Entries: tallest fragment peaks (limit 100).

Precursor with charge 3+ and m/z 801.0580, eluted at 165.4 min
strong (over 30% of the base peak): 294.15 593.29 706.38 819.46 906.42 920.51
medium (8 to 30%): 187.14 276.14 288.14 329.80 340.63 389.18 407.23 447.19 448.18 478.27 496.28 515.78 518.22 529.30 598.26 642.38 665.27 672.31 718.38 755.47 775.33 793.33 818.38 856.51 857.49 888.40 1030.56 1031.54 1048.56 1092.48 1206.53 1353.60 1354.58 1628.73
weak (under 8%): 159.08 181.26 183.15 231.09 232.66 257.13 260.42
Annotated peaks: y(2) = 294.15, y(3) = 407.23, y(4) = 478.27, y(5) = 593.29, y(6) = 706.38, y(7) = 819.46, y(8) = 920.51, y(9) = 1048.56, b(2) = 159.08, b(6) = 665.27, b(7) = 793.33, b(8) = 906.42, b(10) = 1092.48, b(11) = 1206.53, b(12) = 1353.60, y(2)-H2O = 276.14, y(5)-CH4SO = 529.30, y(6)-CH4SO = 642.38, y(7)-CH4SO = 755.47, y(8)-CH4SO = 856.51, y(9)-H2O = 1030.56, y(9)-NH3 = 1031.54, y(9)-H2O^2+ = 515.78, b(3)-H2O = 288.14, b(4)-H2O = 389.18, b(5)-H2O = 518.22, b(7)-H2O = 775.33, b(8)-H2O = 888.40, DAIM(+15.99) internal = 447.19, ADNF internal = 448.18
Possible peptides:
1. ASFTEEQLADNFQTLIDAIM(+15.99)K (0.99)
PTMs: oxidation on M20
Molecular formula: C105H165N25O37S
Theoretical neutral mass: 2400.1519 Da
Share of listed intensity explained: 83%
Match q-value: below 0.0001
Neutral mass: 2400.152 Da
Order not fixed by the main ion series: A1-S2, F3-E6, A9-D10, M20-K21

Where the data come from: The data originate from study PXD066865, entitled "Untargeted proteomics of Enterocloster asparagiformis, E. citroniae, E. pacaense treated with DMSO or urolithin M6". Study of urolithin metabolism by gut Enterocloster species. Cultures of E. asparagiformis, E. citroniae and E. pacaense were treated with urolithin M6 or DMSO vehicle, and untargeted proteomics was used to find proteins induced by the urolithin, leading to a 10-hydroxy urolithin dehydroxylase operon (uxd). The sample: material: cell lysate; treatment: vehicle (DMSO); time: 4 h. Digestion of the proteins employed trypsin. Data were collected on Orbitrap Fusion.